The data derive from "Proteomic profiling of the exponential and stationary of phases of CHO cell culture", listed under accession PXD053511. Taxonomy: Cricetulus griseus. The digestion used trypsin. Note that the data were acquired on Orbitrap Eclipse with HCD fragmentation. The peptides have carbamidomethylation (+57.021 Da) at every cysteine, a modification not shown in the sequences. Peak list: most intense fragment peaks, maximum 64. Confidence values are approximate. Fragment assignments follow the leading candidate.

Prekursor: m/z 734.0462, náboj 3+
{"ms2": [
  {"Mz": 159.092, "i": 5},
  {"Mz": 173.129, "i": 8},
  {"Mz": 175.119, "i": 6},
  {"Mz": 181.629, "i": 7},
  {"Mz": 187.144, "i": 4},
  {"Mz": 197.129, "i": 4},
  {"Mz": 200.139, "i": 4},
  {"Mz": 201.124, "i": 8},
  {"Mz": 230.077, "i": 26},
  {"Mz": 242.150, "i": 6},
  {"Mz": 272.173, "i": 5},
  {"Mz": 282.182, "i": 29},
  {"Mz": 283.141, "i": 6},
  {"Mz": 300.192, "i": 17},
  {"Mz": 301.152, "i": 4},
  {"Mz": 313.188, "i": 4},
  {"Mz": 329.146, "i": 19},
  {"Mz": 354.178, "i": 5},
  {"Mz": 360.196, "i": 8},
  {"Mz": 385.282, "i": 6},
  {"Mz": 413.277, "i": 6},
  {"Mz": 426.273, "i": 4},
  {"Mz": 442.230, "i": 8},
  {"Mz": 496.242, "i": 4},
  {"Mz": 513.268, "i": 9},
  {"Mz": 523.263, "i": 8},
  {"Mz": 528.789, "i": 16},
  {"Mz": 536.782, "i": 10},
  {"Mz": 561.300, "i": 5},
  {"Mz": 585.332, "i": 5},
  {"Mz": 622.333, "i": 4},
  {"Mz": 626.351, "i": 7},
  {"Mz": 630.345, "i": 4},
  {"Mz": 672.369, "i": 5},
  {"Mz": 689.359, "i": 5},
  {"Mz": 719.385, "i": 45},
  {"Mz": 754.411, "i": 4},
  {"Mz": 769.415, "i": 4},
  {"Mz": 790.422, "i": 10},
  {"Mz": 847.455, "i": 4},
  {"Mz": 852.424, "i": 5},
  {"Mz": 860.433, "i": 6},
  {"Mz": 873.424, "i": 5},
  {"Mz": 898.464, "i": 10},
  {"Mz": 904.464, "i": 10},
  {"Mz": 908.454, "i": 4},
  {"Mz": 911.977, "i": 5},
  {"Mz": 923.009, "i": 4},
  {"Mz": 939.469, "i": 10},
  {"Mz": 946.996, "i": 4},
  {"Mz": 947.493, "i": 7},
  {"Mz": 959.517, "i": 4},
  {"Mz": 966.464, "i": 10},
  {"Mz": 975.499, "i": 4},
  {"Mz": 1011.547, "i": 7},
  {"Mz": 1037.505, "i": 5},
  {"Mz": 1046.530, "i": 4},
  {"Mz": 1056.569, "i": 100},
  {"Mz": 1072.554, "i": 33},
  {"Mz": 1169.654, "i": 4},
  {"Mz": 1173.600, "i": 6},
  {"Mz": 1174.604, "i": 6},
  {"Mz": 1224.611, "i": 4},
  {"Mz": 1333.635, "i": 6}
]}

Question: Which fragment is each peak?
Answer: y(1) 175.12 | b(2) 230.08 | internal-PAN 283.14 | a(3) 301.15 | internal-ALQ 313.19 | b(3) 329.15 | internal-PANA 354.18 | y(6)^2+ 360.20 | internal-LALQ 426.27 | b(4) 442.23 | b(5)-17 496.24 | b(5) 513.27 | y(4) 523.26 | y(10)^2+ 536.78 | y(5) 622.33 | b(6) 626.35 | y(6) 719.39 | b(7) 754.41 | y(7) 790.42 | y(8) 904.46 | y(9) 975.50 | y(10) 1072.55 | y(11) 1173.60 | y(11) 13C 1174.60 | y(12) 1333.64

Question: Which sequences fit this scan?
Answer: DNVLALQLCTPANAPVGQYR
Reliability: 0.99
Competing matches: none found
Probable second peptide in the scan: VSLLPSSISALEPR, charge 2, m/z 734.92; its peaks: y(2) 272.17 | b(3) 300.19 | b(4) 413.28 | y(5) 585.33 | y(6) 672.37 | y(9) 959.52 | y(10) 1056.57 | y(11) 1169.65